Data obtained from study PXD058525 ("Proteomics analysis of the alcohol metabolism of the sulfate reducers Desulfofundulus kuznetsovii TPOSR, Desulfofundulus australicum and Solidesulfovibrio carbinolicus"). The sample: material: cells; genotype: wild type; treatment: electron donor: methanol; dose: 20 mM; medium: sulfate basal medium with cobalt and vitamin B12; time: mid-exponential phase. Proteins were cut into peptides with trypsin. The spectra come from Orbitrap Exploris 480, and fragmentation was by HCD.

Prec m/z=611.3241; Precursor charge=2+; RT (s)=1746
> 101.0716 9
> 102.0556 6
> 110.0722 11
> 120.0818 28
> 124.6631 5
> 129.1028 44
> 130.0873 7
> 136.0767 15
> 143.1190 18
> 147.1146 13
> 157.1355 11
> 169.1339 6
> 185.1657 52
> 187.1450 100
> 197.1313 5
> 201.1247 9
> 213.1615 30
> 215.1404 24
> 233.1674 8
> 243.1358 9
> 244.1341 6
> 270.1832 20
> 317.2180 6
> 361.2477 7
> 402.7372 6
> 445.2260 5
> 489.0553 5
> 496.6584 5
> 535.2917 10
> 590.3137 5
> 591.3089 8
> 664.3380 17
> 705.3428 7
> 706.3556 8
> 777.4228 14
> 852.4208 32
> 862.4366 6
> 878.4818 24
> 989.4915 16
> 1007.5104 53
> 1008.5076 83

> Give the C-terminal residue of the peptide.
Residue: lysine (K).

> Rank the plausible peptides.
- TIETIESMGLK [firm]

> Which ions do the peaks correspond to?
y1 at 147.1146; y3 at 317.2180; y5 at 535.2917; y6 at 664.3380; y7 at 777.4228; y8 at 878.4818; y9 at 1007.5104; b2 at 215.1404; b4 at 445.2260; y1-H2O at 129.1028; y1-NH3 at 130.0873; y9-H2O at 989.4915; b2-H2O at 197.1313; a2 at 187.1450; imm. E at 102.0556

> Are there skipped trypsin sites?
No missed sites.

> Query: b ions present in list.
b2 and b4.

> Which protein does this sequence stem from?
MBL fold metallo-hydrolase (C3Y92_04040, A0A4P6HJ40, Solidesulfovibrio carbinolicus), residues 208 to 218.

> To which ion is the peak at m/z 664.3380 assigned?
The signal at m/z 664.3380 is annotated y6: the last 6 residues (ESMGLK), charge 1+.